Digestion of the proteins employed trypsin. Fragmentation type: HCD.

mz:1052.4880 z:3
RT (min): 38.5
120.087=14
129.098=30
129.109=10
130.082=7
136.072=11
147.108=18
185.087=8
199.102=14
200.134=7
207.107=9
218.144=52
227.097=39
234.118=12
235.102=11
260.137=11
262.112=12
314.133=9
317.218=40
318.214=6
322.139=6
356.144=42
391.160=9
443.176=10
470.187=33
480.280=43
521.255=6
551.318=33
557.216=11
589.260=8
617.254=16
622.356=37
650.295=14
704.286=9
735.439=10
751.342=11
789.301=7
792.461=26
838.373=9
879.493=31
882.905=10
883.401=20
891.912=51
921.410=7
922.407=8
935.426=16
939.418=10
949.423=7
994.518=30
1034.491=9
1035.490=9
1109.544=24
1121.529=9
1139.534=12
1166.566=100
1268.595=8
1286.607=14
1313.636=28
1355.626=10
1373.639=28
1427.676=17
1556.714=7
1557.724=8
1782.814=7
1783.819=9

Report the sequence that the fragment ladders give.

The precursor is at m/z 1052.4880, its charge is 3+, and its neutral mass is 3154.442 Da.

y series, reading in from the C-terminus, initial value water plus a proton (19.018):
y(n) 317.218: +298.200 = an open gap
y(n) 480.280: +163.062 = Y
y(n) 551.318: +71.038 = A
y(n) 622.356: +71.038 = A
y(n) 735.439: +113.083 = L/I
y(n) 792.461: +57.022 = G
y(n) 879.493: +87.032 = S
y(n) 994.518: +115.025 = D
y(n) 1109.544: +115.026 = D
y(n) 1166.566: +57.022 = G
y(n) 1313.636: +147.070 = F
y(n) 1427.676: +114.040 = N
y(n) 1556.714: +129.038 = E
y(n) 1782.814: +226.100 = possibly E + P
What remains between the final y ion and the whole peptide (MH+)? 1372.64 = an open gap

b series | from N-terminus | start H+ (1.007):
b(n) 521.255: +520.248 = an open gap
b(n) 650.295: +129.040 = E
b(n) 751.342: +101.047 = T
b(n) 838.373: +87.031 = S
b(n) 939.418: +101.045 = T
b(n) 1139.534: +200.116 = possibly L/I + S, or T + V
b(n) 1286.607: +147.073 = F
b(n) 1373.639: +87.032 = S

Combined: {520.248}ETST{200.116}FS{226.100}ENFGDDSGLAAY{298.200}. These steps give only the mass of each gap. L stands for leucine or isoleucine, which have the same mass.

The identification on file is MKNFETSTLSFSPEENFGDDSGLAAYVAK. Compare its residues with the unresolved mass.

520.248 = MKNF (calculated 520.247)
200.116 = LS (calculated 200.116)
226.100 = PE (calculated 226.095)
298.200 = VAK (calculated 298.200)
The peptide's calculated mass is 3154.444 Da.

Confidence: high
Annotated peaks: internal SPE = 314.133, y3 = 317.218, internal SFS = 322.139, internal PEE = 356.144, internal NFE = 391.160, internal SPEE = 443.176, internal PEEN = 470.187, y4 = 480.280, b4 = 521.255, y5 = 551.318, internal PEENF = 617.254, y6 = 622.356, b5 = 650.295, y7 = 735.439, b6 = 751.342, y8 = 792.461, b7 = 838.373, y9 = 879.493, y17-H2O++ = 882.905, y17-NH3++ = 883.401, y17++ = 891.912, b8-H2O = 921.410, b8-H2O isotope = 922.407, y18++ = 935.426, b8 = 939.418, y10 = 994.518, b9-H2O = 1034.491, b9-H2O isotope = 1035.490, y11 = 1109.544, b10-H2O = 1121.529, b10 = 1139.534, y12 = 1166.566, b11-H2O = 1268.595, b11 = 1286.607, y13 = 1313.636, b12-H2O = 1355.626, b12 = 1373.639, y14 = 1427.676, y15 = 1556.714, y15 isotope = 1557.724, y17 = 1782.814, y17 isotope = 1783.819